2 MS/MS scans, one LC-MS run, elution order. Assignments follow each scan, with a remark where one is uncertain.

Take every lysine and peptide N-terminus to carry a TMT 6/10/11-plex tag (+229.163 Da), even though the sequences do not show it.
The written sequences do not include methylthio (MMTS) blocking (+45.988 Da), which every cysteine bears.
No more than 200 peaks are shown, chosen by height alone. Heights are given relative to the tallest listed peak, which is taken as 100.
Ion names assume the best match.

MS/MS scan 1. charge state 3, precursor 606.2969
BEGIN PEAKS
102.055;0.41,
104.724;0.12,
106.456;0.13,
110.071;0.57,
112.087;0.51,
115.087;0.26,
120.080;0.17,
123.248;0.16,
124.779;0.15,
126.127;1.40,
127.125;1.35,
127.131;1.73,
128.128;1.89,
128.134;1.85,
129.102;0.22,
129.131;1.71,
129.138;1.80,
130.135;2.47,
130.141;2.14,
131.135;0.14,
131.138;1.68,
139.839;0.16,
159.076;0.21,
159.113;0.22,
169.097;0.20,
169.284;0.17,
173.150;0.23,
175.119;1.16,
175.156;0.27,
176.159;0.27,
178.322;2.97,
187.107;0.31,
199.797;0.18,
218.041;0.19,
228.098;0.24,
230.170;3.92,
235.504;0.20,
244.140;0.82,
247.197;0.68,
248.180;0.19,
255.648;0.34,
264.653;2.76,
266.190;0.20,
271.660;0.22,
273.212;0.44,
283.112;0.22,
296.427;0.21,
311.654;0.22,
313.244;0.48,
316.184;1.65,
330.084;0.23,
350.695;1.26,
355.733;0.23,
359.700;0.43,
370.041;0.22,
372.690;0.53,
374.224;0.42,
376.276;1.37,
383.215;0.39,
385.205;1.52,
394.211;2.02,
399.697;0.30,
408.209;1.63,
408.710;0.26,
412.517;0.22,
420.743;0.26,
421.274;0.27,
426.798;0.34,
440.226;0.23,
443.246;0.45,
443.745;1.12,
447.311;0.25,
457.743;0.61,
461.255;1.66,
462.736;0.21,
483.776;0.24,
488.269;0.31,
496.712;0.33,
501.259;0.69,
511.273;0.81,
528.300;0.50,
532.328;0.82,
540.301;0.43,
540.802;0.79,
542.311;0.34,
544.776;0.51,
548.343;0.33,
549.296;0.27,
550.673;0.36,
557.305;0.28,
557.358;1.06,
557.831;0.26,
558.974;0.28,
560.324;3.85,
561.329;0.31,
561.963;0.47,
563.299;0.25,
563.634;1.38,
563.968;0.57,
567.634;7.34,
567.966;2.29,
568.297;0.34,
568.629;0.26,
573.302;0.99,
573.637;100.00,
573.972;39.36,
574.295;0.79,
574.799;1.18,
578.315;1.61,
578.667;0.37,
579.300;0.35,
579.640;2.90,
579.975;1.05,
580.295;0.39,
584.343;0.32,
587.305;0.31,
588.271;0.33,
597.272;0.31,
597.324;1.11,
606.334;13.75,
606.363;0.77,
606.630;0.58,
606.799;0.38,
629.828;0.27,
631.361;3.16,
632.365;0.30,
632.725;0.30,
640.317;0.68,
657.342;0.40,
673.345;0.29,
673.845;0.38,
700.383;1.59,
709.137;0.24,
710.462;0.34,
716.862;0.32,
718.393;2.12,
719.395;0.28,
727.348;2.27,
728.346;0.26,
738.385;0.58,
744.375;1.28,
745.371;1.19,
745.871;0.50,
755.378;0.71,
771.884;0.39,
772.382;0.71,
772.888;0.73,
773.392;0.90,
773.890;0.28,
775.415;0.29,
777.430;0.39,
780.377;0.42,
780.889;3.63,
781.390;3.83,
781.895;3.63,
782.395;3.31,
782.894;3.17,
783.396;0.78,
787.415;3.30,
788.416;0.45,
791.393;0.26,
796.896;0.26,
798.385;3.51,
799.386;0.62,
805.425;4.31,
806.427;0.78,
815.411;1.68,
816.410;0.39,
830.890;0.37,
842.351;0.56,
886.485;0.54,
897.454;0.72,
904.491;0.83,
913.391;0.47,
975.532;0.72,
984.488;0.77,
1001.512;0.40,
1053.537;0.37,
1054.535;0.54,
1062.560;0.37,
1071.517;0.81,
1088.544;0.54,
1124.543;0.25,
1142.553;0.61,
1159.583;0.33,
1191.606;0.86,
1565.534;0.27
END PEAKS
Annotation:
| m/z | ion |
|---|---|
| 175.119 | y1 +R |
| 842.351 | y6 |
| 913.391 | y7 +A |
| 374.224 | b2 +GS |
| 461.255 | b3 +S |
| 560.324 | b4 +V |
| 631.361 | b5 +A |
| 718.393 | b6 +S |
| 805.425 | b7 +S |
| 904.491 | b8 +V |
| 975.532 | b9 +A |
| 1062.560 | b10 +S |
| 1191.606 | b11 +E |
| 738.385 | b13 2+ +QR |
| 244.140 | y2-H3PO4 |
| 528.300 | y4-H3PO4 |
| 264.653 | y4-H3PO4 2+ |
| 657.342 | y5-H3PO4 |
| 744.375 | y6-H3PO4 |
| 372.690 | y6-H3PO4 2+ |
| 815.411 | y7-H3PO4 |
| 408.209 | y7-H3PO4 2+ |
| 457.743 | y8-H3PO4 2+ |
| 1001.512 | y9-H3PO4 |
| 501.259 | y9-H3PO4 2+ |
| 1088.544 | y10-H3PO4 |
| 544.776 | y10-H3PO4 2+ |
| 1159.583 | y11-H3PO4 |
| 580.295 | y11-H3PO4 2+ |
| 629.828 | y12-H3PO4 2+ |
| 673.345 | y13-H3PO4 2+ |
| 716.862 | y14-H3PO4 2+ |
| 443.246 | b3-H2O |
| 542.311 | b4-H2O |
| 700.383 | b6-H2O |
| 787.415 | b7-H2O |
| 886.485 | b8-H2O |
| 532.328 | a4 |
| 777.430 | a7 |
| 573.637 | prec-H3PO4 3+ |
| 159.076 | int. AS |
| 159.113 | int. SV-CO |
| 169.097 | int. SV-H2O |
| 187.107 | int. SV |
| 102.055 | immonium E |
| 112.087 | immonium R-NH3 |
| 230.170 | whole tag |
| 126.127 | reporter ion |
| 127.125 | reporter ion |
| 127.131 | reporter ion |
| 128.128 | reporter ion |
| 128.134 | reporter ion |
| 129.131 | reporter ion |
| 129.138 | reporter ion |
| 130.135 | reporter ion |
| 130.141 | reporter ion |
| 131.135 | reporter ion |
| 131.138 | reporter ion |
| 408.710 | y7-H3PO4 2+ isotope |
| 561.329 | b4 isotope |
| 573.972 | prec-H3PO4 3+ isotope |
| 632.365 | b5 isotope |
| 673.845 | y13-H3PO4 2+ isotope |
| 719.395 | b6 isotope |
| 745.371 | y6-H3PO4 isotope |
| 788.416 | b7-H2O isotope |
| 806.427 | b7 isotope |
| 816.410 | y7-H3PO4 isotope |
ID: GSSVASSVASEQRS(ph)R
Confidence in the match: 65%
Alternatives: GSSVASSVAS(ph)EQRSR (confidence 30%)

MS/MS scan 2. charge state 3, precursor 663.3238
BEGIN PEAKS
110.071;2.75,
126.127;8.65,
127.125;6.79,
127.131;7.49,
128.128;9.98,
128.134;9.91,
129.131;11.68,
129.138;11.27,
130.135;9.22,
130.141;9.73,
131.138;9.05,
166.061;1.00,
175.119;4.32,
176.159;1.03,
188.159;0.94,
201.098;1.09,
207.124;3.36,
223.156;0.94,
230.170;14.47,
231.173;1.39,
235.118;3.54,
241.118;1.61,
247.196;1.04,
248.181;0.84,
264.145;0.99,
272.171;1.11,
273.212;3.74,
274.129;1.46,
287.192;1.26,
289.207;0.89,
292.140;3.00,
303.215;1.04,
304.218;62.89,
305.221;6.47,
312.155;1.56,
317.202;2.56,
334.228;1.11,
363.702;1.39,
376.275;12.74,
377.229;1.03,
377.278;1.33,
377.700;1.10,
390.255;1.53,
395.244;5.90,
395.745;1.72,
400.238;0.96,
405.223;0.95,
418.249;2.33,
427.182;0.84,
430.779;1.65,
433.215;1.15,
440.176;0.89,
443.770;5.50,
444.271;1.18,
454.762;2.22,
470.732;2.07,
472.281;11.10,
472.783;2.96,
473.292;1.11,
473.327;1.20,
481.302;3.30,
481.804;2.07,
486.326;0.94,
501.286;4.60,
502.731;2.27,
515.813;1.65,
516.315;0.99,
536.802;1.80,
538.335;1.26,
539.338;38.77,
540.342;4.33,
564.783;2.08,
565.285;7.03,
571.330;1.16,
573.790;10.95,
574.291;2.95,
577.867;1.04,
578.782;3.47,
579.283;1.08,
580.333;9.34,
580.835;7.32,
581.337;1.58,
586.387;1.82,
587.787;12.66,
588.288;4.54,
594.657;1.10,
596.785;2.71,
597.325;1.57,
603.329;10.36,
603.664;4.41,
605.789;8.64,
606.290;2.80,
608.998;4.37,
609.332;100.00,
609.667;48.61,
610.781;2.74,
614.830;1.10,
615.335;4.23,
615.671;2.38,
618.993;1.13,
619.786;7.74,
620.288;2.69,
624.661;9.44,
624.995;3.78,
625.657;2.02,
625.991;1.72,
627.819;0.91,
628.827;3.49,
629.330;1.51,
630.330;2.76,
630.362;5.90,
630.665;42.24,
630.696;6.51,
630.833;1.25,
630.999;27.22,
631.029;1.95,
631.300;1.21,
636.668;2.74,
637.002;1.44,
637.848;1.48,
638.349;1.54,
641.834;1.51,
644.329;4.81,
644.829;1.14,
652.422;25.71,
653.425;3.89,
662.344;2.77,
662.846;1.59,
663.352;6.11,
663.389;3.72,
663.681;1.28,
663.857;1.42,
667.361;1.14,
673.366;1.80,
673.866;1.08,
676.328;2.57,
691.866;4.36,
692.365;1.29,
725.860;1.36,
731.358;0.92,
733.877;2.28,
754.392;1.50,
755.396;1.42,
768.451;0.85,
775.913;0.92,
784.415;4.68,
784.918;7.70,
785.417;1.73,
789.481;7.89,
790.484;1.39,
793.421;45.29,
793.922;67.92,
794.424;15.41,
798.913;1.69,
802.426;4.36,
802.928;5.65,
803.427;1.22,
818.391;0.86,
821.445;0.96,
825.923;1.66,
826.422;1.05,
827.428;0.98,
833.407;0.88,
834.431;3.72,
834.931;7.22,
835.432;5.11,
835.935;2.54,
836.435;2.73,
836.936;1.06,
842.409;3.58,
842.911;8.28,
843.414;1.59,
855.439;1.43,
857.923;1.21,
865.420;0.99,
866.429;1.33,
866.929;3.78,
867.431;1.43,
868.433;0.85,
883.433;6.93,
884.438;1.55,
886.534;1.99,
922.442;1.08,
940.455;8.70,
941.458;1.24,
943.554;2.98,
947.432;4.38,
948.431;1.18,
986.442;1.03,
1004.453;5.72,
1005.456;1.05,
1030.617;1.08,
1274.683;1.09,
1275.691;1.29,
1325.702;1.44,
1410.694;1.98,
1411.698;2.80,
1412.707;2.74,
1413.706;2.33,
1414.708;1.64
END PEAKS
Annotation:
| m/z | ion |
|---|---|
| 376.275 | y1 +K |
| 539.338 | y2 +Y |
| 652.422 | y3 +I |
| 789.481 | y4 +H |
| 395.244 | y4 2+ |
| 886.534 | y5 +P |
| 443.770 | y5 2+ |
| 943.554 | y6 +G |
| 472.281 | y6 2+ |
| 536.802 | y7 2+ +E |
| 317.202 | b1 +S |
| 418.249 | b2 +T |
| 565.285 | b3 +M(ox) |
| 614.830 | y9-H3PO4 2+ |
| 1325.702 | y10-H3PO4 |
| 400.238 | b2-H2O |
| 501.286 | b3-CH4SO |
| 644.329 | b4-H2O |
| 731.358 | b5-H3PO4 |
| 818.391 | b6-H3PO4 |
| 947.432 | b7-H3PO4 |
| 1004.453 | b8-H3PO4 |
| 619.786 | b10-H3PO4 2+ |
| 676.328 | b11-H3PO4 2+ |
| 289.207 | a1 |
| 390.255 | a2 |
| 630.665 | prec-H3PO4 3+ |
| 292.140 | int. GPH |
| 405.223 | int. GPHI |
| 110.071 | immonium H |
| 230.170 | whole tag |
| 126.127 | reporter ion |
| 127.125 | reporter ion |
| 127.131 | reporter ion |
| 128.128 | reporter ion |
| 128.134 | reporter ion |
| 129.131 | reporter ion |
| 129.138 | reporter ion |
| 130.135 | reporter ion |
| 130.141 | reporter ion |
| 131.138 | reporter ion |
| 231.173 | whole tag isotope |
| 377.278 | y1 isotope |
| 395.745 | y4 2+ isotope |
| 444.271 | y5 2+ isotope |
| 472.783 | y6 2+ isotope |
| 540.342 | y2 isotope |
| 620.288 | b10-H3PO4 2+ isotope |
| 630.999 | prec-H3PO4 3+ isotope |
| 653.425 | y3 isotope |
| 790.484 | y4 isotope |
| 948.431 | b7-H3PO4 isotope |
| 1005.456 | b8-H3PO4 isotope |
ID: STM(ox)PS(ph)SEGPHIYK
Confidence in the match: 60%
Alternatives: STM(ox)PSS(ph)EGPHIYK (confidence 35%)

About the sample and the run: Sampled organism(s): Mus musculus. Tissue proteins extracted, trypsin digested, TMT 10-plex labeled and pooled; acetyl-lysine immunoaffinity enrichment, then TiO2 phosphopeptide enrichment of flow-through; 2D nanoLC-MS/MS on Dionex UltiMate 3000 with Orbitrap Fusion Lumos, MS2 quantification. The sample: strain: C57BL/6J; material: quadriceps muscle; extract: TiO2 phosphopeptide enrichment (acetyl-lysine flow-through); sex: female; mixed groups: young, aged, aged + Corylin, pooled reference. The peptides come from proteins digested with trypsin. Instrument: Orbitrap Fusion Lumos.